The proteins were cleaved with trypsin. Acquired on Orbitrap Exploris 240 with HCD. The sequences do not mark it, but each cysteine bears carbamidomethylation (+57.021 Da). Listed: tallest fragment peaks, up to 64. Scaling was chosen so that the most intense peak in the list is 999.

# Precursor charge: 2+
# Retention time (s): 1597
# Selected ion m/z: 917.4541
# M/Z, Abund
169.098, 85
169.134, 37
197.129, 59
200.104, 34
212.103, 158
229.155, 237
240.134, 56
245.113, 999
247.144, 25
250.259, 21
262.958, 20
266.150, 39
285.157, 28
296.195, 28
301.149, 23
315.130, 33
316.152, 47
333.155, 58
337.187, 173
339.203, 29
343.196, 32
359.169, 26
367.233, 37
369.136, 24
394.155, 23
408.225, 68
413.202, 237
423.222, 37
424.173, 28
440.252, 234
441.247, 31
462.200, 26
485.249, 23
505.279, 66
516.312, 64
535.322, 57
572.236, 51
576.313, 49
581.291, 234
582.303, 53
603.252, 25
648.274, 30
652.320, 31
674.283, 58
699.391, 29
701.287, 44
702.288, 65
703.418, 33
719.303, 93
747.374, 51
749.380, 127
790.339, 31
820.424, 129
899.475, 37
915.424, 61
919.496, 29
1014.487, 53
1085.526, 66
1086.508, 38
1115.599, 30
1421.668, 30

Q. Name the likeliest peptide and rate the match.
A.
* FGQEDAAPVVAPAPAPAPE, probability 99%

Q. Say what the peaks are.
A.
m/z 245.113: y2
m/z 316.152: y3
m/z 413.202: y4
m/z 581.291: y6
m/z 652.320: y7
m/z 749.380: y8
m/z 820.424: y9
m/z 919.496: y10
m/z 1115.599: y12
m/z 333.155: b3
m/z 462.200: b4
m/z 648.274: b6
m/z 719.303: b7
m/z 915.424: b9
m/z 1014.487: b10
m/z 1085.526: b11
m/z 701.287: b7-H2O
m/z 169.098: internal AP
m/z 169.134: internal PV-CO
m/z 197.129: internal PV
m/z 240.134: internal AAP
m/z 266.150: internal PAP
m/z 296.195: internal PVV
m/z 315.130: internal GQE
m/z 337.187: internal APAP
m/z 339.203: internal AAPV
m/z 367.233: internal APVV
m/z 505.279: internal PAPAPA
m/z 535.322: internal PVVAPA

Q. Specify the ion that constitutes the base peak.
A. The signal at m/z 245.113 is annotated y2: the last 2 residues (PE), charge 1+.

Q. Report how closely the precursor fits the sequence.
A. Theory gives m/z 917.4545; the error is then -0.5 ppm.

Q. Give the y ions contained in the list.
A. y2, y3, y4, y6, y7, y8, y9, y10 and y12.

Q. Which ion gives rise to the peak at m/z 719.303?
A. The ion b7 accounts for m/z 719.303: the first 7 residues (FGQEDAA), charge 1+.